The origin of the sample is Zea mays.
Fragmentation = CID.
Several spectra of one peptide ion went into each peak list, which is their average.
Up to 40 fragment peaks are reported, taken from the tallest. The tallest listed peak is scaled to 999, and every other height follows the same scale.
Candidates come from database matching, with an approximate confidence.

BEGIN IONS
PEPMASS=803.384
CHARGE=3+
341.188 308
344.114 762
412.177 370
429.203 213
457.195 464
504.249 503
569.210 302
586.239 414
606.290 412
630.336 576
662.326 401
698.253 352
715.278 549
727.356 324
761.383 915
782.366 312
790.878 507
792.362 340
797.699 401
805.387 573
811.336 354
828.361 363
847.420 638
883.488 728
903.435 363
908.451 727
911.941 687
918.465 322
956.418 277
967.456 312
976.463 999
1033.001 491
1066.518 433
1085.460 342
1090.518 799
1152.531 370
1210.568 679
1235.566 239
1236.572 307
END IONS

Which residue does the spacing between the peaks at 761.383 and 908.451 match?
Measured gap 147.068 versus residue mass 147.068: a match to phenylalanine (F).

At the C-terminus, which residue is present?
Lysine (K)

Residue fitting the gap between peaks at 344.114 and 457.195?
The interval measures 113.081 and matches leucine or isoleucine (L/I), residue mass 113.084.

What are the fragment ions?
{"y(3)": 341.19, "y(4)": 504.25, "y(7)": 761.38, "y(8)": 908.45, "y(10)": 1066.52, "y(12)": 1210.57, "y(13)²⁺": 662.33, "y(15)²⁺": 790.88, "y(16)²⁺": 847.42, "y(17)²⁺": 911.94, "y(18)²⁺": 976.46, "y(19)²⁺": 1033.00, "y(20)²⁺": 1090.52, "b(3)": 344.11, "b(4)": 457.20, "b(5)": 586.24, "b(6)": 715.28, "b(7)": 828.36, "b(8)": 956.42, "b(9)": 1085.46, "y(15)-NH3²⁺": 782.37, "y(17)-NH3²⁺": 903.44, "y(18)-H2O²⁺": 967.46, "b(5)-NH3": 569.21, "b(6)-NH3": 698.25, "b(7)-NH3": 811.34, "a(4)": 429.20, "parent-NH3³⁺": 797.70}

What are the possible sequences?
- NNDLEELQELGSGTFGTVYHGK [very high, 99%]

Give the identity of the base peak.
mz=976.463; ion=y(18)²⁺; description=the last 18 residues (EELQELGSGTFGTVYHGK), charge 2+

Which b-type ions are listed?
b3, b4, b5, b6, b7, b8 and b9.

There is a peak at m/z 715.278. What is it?
The m/z 715.278 peak is b(6), meaning the first 6 residues (NNDLEE), charge 1+.